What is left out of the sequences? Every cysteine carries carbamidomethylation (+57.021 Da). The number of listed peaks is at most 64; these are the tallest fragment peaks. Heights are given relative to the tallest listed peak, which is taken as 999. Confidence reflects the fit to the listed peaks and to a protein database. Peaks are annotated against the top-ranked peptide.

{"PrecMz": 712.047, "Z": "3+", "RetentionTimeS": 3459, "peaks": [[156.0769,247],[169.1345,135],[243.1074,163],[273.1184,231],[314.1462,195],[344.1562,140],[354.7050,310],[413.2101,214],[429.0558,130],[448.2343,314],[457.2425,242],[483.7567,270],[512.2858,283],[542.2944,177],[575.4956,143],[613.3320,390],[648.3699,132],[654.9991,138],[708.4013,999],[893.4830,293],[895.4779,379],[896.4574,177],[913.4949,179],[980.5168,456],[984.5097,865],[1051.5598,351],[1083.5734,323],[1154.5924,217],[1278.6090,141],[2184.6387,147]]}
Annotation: y1 at 156.0769; y2 at 243.1074; internal-NSA at 273.1184; y3 at 314.1462; internal-ASGQ at 344.1562; y7^2 at 354.7050; y4 at 413.2101; b9-H2O^2 at 448.2343; b9^2 at 457.2425; b10-H2O^2 at 483.7567; y5 at 512.2858; b11^2 at 542.2944; b6 at 613.3320; y7 at 708.4013; y9 at 893.4830; b9-H2O at 895.4779; b9-NH3 at 896.4574; y10 at 980.5168; b10 at 984.5097; y11 at 1051.5598; b11 at 1083.5734
Peptide: KADQAVVNSAVASGQPVVVASH, high, 99%
PTMs: none
Formula: C91H152N28O31
Monoisotopic mass: 2133.1178 Da
Intensity explained: 84%
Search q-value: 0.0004
Protein match: Glycine zipper domain-containing protein (BV898_14901, A0A9X6N9N8)
Location: 263-284
Protein's organism: Hypsibius exemplaris
Neutral mass: 2133.119 Da
Residues the ladder does not order: K1-V6, V7-S9, G14-Q15, P16-V17

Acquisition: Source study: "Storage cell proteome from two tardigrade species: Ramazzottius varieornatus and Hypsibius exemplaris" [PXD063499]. Species listed for the study: Ramazzottius varieornatus and Hypsibius exemplaris. Sample conditions: material: storage cells; treatment: starved 48 h. The proteins were cleaved with trypsin. MS2 spectra: HCD, acquired on Orbitrap Exploris 480.